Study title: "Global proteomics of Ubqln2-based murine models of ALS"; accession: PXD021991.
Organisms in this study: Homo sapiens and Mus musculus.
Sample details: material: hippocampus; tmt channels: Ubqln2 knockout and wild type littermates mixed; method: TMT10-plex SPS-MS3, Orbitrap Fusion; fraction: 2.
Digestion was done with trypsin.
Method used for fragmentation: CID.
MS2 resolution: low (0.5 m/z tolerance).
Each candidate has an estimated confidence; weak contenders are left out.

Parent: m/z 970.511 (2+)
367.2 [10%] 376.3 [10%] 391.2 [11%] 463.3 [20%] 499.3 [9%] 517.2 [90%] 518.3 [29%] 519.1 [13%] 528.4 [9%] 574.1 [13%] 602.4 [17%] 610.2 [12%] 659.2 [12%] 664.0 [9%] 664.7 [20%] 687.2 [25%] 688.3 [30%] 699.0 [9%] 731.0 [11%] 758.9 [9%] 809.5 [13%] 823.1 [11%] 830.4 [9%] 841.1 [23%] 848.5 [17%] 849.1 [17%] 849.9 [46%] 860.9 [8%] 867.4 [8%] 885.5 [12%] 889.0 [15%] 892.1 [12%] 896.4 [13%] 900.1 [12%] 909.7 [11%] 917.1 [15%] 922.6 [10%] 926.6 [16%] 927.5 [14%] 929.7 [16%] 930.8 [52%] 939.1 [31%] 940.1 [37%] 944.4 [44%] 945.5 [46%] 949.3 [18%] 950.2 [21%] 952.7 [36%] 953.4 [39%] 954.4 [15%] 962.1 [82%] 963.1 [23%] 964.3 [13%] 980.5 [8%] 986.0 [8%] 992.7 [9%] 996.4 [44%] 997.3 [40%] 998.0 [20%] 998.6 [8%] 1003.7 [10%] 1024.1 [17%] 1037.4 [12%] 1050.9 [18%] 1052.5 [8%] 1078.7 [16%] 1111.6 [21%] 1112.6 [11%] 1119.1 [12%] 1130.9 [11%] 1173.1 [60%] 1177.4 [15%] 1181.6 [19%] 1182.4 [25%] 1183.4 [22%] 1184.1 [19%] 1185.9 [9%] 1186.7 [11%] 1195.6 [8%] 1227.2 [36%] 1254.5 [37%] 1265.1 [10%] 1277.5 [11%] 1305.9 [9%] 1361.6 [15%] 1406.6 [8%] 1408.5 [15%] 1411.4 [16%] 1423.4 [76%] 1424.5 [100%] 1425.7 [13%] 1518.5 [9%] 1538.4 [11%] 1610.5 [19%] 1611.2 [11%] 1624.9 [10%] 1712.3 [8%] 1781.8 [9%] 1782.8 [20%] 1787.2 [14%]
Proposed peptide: [TMT6plex]-TAN[Deamidated]GLAADANFSNSK[TMT6plex]
ID confidence: confident
Modified residues: a TMT 6/10/11-plex tag on the N-terminus, deamidation on N3 and a TMT 6/10/11-plex tag on K15 | Molecular formula: C77[13C]8H136N20[15N]2O29 | Calculated monoisotopic mass: 1939.0053 Da | Share of listed intensity explained: 18% | Bonds covered: 7 of 14 | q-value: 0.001
Explained peaks: 376.3 -> y1, 463.3 -> y2, 996.4 -> y7, 1182.4 -> y9, 517.2 -> b3, 574.1 -> b4, 687.2 -> b5, 944.4 -> b8, 1406.6 -> y12-NH3, 659.2 -> a5, 1111.6 -> y8 or b10-H2O, 518.3 -> b3+i, 1183.4 -> y9+i